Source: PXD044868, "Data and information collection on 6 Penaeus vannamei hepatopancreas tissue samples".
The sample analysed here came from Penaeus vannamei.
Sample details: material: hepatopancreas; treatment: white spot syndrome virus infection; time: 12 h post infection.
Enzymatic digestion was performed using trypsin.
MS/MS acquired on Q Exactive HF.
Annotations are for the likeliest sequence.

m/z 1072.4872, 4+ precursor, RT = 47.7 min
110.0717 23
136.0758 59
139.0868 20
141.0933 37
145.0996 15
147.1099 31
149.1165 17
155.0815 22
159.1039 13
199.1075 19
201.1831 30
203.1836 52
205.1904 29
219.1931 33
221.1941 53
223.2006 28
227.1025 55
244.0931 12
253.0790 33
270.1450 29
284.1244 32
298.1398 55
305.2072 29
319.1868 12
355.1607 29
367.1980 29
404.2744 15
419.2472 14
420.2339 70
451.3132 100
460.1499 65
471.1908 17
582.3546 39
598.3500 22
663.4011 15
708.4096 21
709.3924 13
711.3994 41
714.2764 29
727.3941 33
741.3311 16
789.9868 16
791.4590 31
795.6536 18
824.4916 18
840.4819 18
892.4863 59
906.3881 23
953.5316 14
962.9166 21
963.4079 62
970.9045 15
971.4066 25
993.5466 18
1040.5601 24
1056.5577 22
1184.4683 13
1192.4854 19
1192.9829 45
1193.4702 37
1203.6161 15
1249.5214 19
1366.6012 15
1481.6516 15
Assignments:
m/z 451.3132: y1+
m/z 598.3500: y2+
m/z 727.3941: y3+
m/z 840.4819: y4+
m/z 1056.5577: y6+
m/z 1203.6161: y7+
m/z 709.3924: y3-H2O+
m/z 110.0717: Imm-H
m/z 136.0758: Imm-Y
Possible identities: {"[iTRAQ8plex]-NWGHHWNENGASDNPC[Carbamidomethyl]SDIYAGPEAFSEIEM[Oxidation]K[iTRAQ8plex]": "60%"}